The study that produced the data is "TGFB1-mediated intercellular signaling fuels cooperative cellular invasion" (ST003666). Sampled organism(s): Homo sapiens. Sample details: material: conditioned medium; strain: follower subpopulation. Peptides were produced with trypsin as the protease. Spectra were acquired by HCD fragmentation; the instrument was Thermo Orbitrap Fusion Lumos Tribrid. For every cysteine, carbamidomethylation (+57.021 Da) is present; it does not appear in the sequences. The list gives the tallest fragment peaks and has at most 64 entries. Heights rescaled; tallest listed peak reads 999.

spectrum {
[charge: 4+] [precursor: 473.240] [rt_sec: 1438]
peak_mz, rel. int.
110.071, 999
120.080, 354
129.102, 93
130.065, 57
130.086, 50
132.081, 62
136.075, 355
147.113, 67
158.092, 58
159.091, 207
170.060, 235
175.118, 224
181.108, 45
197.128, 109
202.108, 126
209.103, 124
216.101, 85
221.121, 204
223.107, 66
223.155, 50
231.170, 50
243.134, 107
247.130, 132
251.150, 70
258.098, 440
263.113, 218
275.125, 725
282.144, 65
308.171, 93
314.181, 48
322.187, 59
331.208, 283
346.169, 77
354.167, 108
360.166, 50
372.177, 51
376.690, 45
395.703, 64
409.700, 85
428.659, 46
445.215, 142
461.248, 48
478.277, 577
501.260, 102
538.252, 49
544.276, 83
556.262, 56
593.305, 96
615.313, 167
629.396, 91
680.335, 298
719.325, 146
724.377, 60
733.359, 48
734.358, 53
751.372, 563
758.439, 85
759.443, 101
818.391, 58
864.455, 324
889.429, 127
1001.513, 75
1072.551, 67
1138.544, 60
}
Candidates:
  HHPPSYVAHLASDFGVR (99%)
Molecular formula: C86H124N26O23
Theoretical neutral mass: 1888.9333 Da
Intensity explained: 71%
Bonds covered: 13 of 16
Organism: Homo sapiens
Neutral mass: 1888.931 Da
Specificity: one end was not made by the enzyme
Peak identities:
mz,ion
110.071,immonium H
120.080,immonium F
136.075,immonium Y
158.092,y1-NH3+
175.118,y1+
181.108,AH-CO internal
209.103,AH internal
223.155,HL-CO internal
247.130,a2+
251.150,HL internal
275.125,b2+
282.144,PPS internal
308.171,VAH internal
314.181,y3-NH3+
322.187,AHL internal
331.208,y3+
354.167,b3-H2O+
360.166,b6++
372.177,b3+
409.700,b7++
445.215,b8++
461.248,y4-NH3+
478.277,y4+
501.260,y9++
538.252,b5-H2O+
544.276,PPSYV internal
556.262,b5+
593.305,y5+
615.313,PPSYVA internal
680.335,y6+
719.325,b6+
733.359,y7-H2O+
751.372,y7+
818.391,b7+
864.455,y8+
889.429,b8+
1001.513,y9+
1072.551,y10+